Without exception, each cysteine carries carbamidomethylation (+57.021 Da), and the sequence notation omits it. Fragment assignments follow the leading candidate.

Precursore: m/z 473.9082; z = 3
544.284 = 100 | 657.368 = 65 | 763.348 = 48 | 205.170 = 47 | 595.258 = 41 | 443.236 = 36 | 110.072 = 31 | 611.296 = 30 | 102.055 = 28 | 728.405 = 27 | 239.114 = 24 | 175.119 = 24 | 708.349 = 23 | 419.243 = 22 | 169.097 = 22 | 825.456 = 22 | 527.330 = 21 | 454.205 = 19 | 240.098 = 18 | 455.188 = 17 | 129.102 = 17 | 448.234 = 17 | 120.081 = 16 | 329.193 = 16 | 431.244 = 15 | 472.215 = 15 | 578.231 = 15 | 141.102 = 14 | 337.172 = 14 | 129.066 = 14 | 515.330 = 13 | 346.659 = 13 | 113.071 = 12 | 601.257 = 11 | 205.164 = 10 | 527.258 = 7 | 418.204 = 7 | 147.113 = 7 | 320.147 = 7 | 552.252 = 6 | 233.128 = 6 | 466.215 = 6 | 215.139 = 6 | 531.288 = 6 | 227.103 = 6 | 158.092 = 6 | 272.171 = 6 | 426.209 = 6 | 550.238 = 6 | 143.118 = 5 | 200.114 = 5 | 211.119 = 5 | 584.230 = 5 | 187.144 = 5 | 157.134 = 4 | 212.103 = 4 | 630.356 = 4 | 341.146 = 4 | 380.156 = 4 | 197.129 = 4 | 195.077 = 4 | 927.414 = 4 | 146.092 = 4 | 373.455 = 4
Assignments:
175.119: y1 +R
272.171: y2 +P
329.193: y3 +G
443.236: y4 +N
544.284: y5 +T
657.368: y6 +I
728.405: y7 +A
825.456: y8 +P
200.114: b1 +(carb)-R
337.172: b2 +H
466.215: b3 +E
595.258: b4 +E
346.659: b5++ +P
763.348: b6 +A
158.092: y1-NH3
426.209: y4-NH3
527.258: y5-NH3
320.147: b2-NH3
578.231: b4-NH3
141.102: int(PA-CO)
169.097: int(PA)
187.144: int(IT-CO)
197.129: int(IT-H2O)
215.139: int(IT)
227.103: int(EP)
102.055: Imm-E
110.072: Imm-H
Call: (carb)-RHEEPAITNGPR
Confidence: secure
Alternative assignments: none
Modified residues: carbamylation on the N-terminus
Calculated mass: 1418.7015 Da
Precursor mass error: +0.9 ppm
Share of listed intensity explained: 56%
Bond coverage: 11 of 11
Protein match: Zinc finger and BTB domain-containing protein 38 (ZBTB38, Q8NAP3)
Location: 152-163
Organism: Homo sapiens
Neutral mass: 1418.703 Da

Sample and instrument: The biological material was derived from Homo sapiens. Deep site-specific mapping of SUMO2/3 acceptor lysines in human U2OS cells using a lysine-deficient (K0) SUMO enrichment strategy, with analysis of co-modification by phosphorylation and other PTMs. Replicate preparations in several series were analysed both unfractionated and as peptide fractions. Sample details: strain: U2OS; material: cells; method: Q Exactive HF; fraction: F1. Protein cleavage by trypsin. Fragmented using HCD.